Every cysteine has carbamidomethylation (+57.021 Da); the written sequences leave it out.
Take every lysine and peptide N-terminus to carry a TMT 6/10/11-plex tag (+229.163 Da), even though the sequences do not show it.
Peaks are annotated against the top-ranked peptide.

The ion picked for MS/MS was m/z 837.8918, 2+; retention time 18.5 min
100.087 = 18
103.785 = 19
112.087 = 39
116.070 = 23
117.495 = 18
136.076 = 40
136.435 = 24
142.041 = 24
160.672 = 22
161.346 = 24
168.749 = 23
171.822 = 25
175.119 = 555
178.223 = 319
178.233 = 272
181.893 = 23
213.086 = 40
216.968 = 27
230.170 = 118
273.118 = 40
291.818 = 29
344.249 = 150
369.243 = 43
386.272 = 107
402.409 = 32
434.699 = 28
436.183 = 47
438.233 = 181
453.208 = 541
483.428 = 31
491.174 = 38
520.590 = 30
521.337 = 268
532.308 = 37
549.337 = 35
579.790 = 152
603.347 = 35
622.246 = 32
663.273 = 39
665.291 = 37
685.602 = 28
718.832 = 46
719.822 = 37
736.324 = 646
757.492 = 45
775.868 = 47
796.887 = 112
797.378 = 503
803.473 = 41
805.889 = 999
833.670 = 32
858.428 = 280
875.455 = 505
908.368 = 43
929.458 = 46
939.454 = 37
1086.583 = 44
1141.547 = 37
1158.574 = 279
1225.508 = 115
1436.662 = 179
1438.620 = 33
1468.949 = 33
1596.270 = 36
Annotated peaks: precursor-CH4SO^2+ 805.889, y(6) 736.324, y(1) 175.119, y(3) 453.208, b(6)-CH4SO 875.455, b(9)-CH4SO 1158.574, a(2) 521.337, b(11)-CH4SO 1436.662, whole tag 230.170, y(11)-CH4SO 1225.508, b(1) 386.272, y(3)-NH3 436.183, y(8) 908.368, imm. Y 136.076, y(2)-NH3 273.118, imm. R-NH3 112.087, internal PDYD 491.174, y(5) 665.291, b(6) 939.454, b(2)-NH3 532.308, b(2) 549.337, b(3)-NH3 603.347
Peptide matches:
- RYAM[Oxidation]GDAPDYDR, 0.99
Mods: oxidation on M4
Calculated monoisotopic mass: 1673.7671 Da
Explained intensity: 61%
Bonds covered: 7 of 11
Measured neutral mass: 1673.769 Da

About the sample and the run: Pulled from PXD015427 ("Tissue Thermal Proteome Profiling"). The analysed material came from Rattus norvegicus. Protein digestion was performed with trypsin. The fragmentation method was HCD, and the measurements were made on Q Exactive.